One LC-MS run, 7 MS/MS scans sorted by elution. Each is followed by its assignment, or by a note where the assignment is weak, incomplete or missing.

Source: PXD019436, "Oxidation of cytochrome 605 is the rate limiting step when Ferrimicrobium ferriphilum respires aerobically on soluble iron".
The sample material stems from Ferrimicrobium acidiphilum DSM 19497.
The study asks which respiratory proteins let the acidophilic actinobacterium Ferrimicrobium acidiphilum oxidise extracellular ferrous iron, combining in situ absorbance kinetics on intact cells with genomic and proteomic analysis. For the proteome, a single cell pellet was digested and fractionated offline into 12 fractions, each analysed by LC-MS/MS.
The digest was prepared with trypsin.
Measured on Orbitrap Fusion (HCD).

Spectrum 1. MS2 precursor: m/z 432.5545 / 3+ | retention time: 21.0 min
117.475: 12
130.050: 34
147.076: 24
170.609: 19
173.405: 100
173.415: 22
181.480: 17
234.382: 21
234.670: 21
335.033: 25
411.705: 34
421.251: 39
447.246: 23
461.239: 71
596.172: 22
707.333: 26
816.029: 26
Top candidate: EHHLHAPVVEQ 70%
Identified fragments:
117.475: 12 ?
130.050: 34 y1-17
147.076: 24 y1
170.609: 19 ?
173.405: 100 ?
173.415: 22 ?
181.480: 17 ?
234.382: 21 ?
234.670: 21 ?
335.033: 25 ?
411.705: 34 b7^2
421.251: 39 ?
447.246: 23 ?
461.239: 71 b8^2
596.172: 22 ?
707.333: 26 b6-18
816.029: 26 ?

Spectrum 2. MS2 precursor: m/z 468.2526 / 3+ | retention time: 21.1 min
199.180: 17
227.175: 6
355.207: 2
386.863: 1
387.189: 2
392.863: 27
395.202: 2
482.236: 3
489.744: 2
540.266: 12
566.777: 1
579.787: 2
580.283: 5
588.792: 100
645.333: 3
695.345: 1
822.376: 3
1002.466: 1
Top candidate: LLPTRPNQ(+0.98)SGYR 55%; or LLPTRPN(+0.98)QSGYR 40%
Same sequence; the site is what is uncertain.
Identified fragments for the leading candidate:
199.180: 17 a2
227.175: 6 b2
355.207: 2 internal-PTR
386.863: 1 ?
387.189: 2 ?
392.863: 27 y10^3
395.202: 2 y3
482.236: 3 y4
489.744: 2 y8^2
540.266: 12 y9^2
566.777: 1 ?
579.787: 2 y10-18^2
580.283: 5 y10-17^2
588.792: 100 y10^2
645.333: 3 y11^2
695.345: 1 internal-PTRPNQ(+0.98)
822.376: 3 y7
1002.466: 1 ?

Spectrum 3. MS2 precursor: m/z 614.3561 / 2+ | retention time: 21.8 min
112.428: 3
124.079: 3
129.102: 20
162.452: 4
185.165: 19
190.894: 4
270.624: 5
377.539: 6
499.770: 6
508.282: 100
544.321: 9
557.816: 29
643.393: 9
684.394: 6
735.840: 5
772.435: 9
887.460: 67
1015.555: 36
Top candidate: IVKDEVANIAR 99%
Error: -0.5 ppm
Explained intensity: 85%
Bonds covered: 6 of 10
Identified fragments:
112.428: 3 ?
124.079: 3 ?
129.102: 20 ?
162.452: 4 ?
185.165: 19 a2
190.894: 4 ?
270.624: 5 ?
377.539: 6 ?
499.770: 6 y9-17^2
508.282: 100 y9^2
544.321: 9 y5
557.816: 29 y10^2
643.393: 9 y6
684.394: 6 b6
735.840: 5 ?
772.435: 9 y7
887.460: 67 y8
1015.555: 36 y9

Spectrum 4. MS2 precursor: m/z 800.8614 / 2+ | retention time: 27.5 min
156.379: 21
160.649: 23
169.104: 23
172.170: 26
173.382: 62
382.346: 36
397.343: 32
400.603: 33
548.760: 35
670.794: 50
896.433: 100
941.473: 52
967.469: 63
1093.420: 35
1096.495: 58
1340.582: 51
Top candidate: IAAHQM(+15.99)EVAEEDLE 85%
Error: -0.3 ppm
Explained intensity: 43%
Bonds covered: 4 of 13
Identified fragments:
156.379: 21 ?
160.649: 23 ?
169.104: 23 ?
172.170: 26 ?
173.382: 62 ?
382.346: 36 ?
397.343: 32 ?
400.603: 33 ?
548.760: 35 b10^2
670.794: 50 b12^2
896.433: 100 b8
941.473: 52 ?
967.469: 63 b9
1093.420: 35 ?
1096.495: 58 ?
1340.582: 51 b12

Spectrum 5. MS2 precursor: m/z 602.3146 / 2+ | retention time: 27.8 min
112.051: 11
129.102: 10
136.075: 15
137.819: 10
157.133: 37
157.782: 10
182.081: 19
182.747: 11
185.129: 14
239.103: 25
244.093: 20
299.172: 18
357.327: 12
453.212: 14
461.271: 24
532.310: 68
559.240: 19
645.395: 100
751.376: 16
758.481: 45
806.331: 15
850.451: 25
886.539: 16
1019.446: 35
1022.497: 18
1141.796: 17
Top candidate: SDDQLIAAATAK 90%
Error: +0.3 ppm
Explained intensity: 57%
Bonds covered: 5 of 11
Identified fragments:
112.051: 11 ?
129.102: 10 y1-18
136.075: 15 ?
137.819: 10 ?
157.133: 37 internal-IA-28
157.782: 10 ?
182.081: 19 ?
182.747: 11 ?
185.129: 14 internal-IA
239.103: 25 ?
244.093: 20 internal-DQ
299.172: 18 ?
357.327: 12 ?
453.212: 14 ?
461.271: 24 y5
532.310: 68 y6
559.240: 19 b5
645.395: 100 y7
751.376: 16 ?
758.481: 45 y8
806.331: 15 ?
850.451: 25 ?
886.539: 16 y9
1019.446: 35 ?
1022.497: 18 ?
1141.796: 17 ?

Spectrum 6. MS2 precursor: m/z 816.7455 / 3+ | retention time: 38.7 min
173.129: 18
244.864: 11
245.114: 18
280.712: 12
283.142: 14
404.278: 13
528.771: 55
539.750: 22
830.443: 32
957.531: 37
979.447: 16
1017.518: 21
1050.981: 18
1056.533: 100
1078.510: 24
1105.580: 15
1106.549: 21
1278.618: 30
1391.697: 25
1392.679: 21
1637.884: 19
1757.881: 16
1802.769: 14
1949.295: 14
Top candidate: SIPLHWDGTVGDLPEGIDGAIER as its M+1 isotope 60%
Identified fragments:
173.129: 18 a2
244.864: 11 ?
245.114: 18 ?
280.712: 12 ?
283.142: 14 ?
404.278: 13 ?
528.771: 55 y10^2
539.750: 22 ?
830.443: 32 y8
957.531: 37 ?
979.447: 16 ?
1017.518: 21 ?
1050.981: 18 ?
1056.533: 100 y10
1078.510: 24 ?
1105.580: 15 ?
1106.549: 21 b10
1278.618: 30 b12
1391.697: 25 b13
1392.679: 21 ?
1637.884: 19 ?
1757.881: 16 ?
1802.769: 14 ?
1949.295: 14 ?

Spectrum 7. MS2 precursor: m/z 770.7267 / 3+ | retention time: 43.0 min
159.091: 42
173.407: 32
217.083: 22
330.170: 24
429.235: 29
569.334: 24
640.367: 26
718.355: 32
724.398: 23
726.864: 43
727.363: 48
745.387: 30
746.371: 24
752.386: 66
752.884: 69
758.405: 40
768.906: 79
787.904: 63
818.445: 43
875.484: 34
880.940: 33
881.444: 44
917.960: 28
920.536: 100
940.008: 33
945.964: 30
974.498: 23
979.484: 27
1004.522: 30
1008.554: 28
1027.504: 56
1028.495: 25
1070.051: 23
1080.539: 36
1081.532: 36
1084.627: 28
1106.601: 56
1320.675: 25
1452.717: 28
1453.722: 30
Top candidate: ATMEELVSETLGQ(+0.98)PVLLEHGR 90%
Error: +0.4 ppm
Explained intensity: 18%
Bonds covered: 4 of 20
Identified fragments:
159.091: 42 ?
173.407: 32 ?
217.083: 22 ?
330.170: 24 ?
429.235: 29 ?
569.334: 24 ?
640.367: 26 ?
718.355: 32 ?
724.398: 23 ?
726.864: 43 ?
727.363: 48 ?
745.387: 30 ?
746.371: 24 ?
752.386: 66 ?
752.884: 69 ?
758.405: 40 ?
768.906: 79 y14^2
787.904: 63 ?
818.445: 43 y15^2
875.484: 34 ?
880.940: 33 ?
881.444: 44 ?
917.960: 28 ?
920.536: 100 y8
940.008: 33 ?
945.964: 30 ?
974.498: 23 ?
979.484: 27 ?
1004.522: 30 ?
1008.554: 28 ?
1027.504: 56 ?
1028.495: 25 ?
1070.051: 23 ?
1080.539: 36 ?
1081.532: 36 ?
1084.627: 28 ?
1106.601: 56 y10
1320.675: 25 ?
1452.717: 28 ?
1453.722: 30 ?